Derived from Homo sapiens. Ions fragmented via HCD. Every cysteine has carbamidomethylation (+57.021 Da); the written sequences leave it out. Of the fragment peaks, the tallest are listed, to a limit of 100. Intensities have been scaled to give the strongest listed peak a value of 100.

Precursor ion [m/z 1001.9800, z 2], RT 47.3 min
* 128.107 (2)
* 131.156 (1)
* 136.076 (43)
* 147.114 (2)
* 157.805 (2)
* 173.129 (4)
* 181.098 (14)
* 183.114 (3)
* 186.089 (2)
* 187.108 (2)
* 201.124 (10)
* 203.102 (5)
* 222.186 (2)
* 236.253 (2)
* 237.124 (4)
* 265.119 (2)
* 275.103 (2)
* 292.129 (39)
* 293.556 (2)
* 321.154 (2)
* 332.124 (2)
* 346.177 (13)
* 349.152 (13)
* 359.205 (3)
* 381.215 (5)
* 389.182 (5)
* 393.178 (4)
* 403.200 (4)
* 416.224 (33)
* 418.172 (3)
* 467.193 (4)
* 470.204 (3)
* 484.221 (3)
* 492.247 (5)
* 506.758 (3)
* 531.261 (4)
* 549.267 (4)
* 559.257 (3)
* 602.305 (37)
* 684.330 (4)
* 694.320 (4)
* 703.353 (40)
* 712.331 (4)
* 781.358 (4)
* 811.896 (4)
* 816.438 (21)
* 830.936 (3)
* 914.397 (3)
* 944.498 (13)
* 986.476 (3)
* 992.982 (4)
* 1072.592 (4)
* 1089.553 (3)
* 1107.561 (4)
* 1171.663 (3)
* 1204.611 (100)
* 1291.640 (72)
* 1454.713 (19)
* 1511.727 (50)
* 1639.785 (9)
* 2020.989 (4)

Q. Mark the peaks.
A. 203.10 [y_2 +PS]; 359.21 [y_3 +R]; 416.22 [y_4 +G]; 602.31 [y_5 +W]; 703.35 [y_6 +T]; 816.44 [y_7 +L]; 944.50 [y_8 +Q]; 1107.56 [y_9 +Y]; 1204.61 [y_10 +P]; 1291.64 [y_11 +S]; 1454.71 [y_12 +Y]; 1511.73 [y_13 +G]; 1639.79 [y_14 +Q]; 201.12 [b_2 +VT]; 492.25 [b_4 +YQ]; 549.27 [b_5 +G]; 712.33 [b_6 +Y]; 1089.55 [y_9-18]; 183.11 [b_2-18]; 346.18 [b_3-18]; 531.26 [b_5-18]; 694.32 [b_6-18]; 781.36 [b_7-18]; 173.13 [a_2]; 992.98 [prec-18^2+]; 186.09 [int. QG]; 237.12 [int. TY-28]; 265.12 [int. TY]; 292.13 [int. YQ]; 349.15 [int. YQG]; 389.18 [int. PYQ]; 393.18 [int. TYQ]; 136.08 [imm. Y]

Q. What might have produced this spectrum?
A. VTYQGYSPYQLTWGRPS, 0.90

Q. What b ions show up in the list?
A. b2, b4, b5 and b6.

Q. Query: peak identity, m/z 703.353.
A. The ion at m/z 703.353 is y_6, corresponding to the last 6 residues (TWGRPS), charge 1+.

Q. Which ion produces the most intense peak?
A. The identity of the m/z 1204.611 peak is y_10: the last 10 residues (PYQLTWGRPS), charge 1+.

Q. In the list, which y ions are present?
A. y2, y3, y4, y5, y6, y7, y8, y9, y10, y11, y12, y13 and y14.